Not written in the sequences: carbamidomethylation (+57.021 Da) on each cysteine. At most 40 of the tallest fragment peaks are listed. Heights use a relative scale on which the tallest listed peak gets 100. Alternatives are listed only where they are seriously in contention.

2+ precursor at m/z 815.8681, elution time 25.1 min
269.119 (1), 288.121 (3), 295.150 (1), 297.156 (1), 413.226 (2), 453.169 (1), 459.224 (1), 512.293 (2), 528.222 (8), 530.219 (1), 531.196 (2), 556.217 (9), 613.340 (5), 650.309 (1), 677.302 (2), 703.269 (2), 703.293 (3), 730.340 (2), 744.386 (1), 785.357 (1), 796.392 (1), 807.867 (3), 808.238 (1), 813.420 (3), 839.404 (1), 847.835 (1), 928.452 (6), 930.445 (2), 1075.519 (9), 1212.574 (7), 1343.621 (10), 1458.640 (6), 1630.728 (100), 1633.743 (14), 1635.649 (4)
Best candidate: TADMHFDAETVTHR (confidence 99%)
Modifications: none
Molecular formula: C68H103N21O24S
Theoretical neutral mass: 1629.7206 Da
Explained intensity: 80%
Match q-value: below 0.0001
Protein match: S-adenosylmethionine-dependent methyltransferase (CCNA_00065, A0A0H3C5V4)
Residues: 2-15
Taxon: Caulobacter vibrioides
Observed mass: 1629.722 Da
Labelled peaks:
413.226	y3 +THR
512.293	y4 +V
613.340	y5 +T
813.420	y7 +AE
928.452	y8 +D
1075.519	y9 +F
1212.574	y10 +H
1343.621	y11 +M
1458.640	y12 +D
288.121	b3 +TAD
556.217	b5 +MH
703.293	b6 +F
295.150	y2-17
796.392	y7-17
528.222	a5
1630.728	precursor

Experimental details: The biological material was derived from Caulobacter vibrioides NA1000. Recorded for this sample: strain: NA1000; material: whole cells. For digestion, trypsin was used. Data acquired on timsTOF Pro.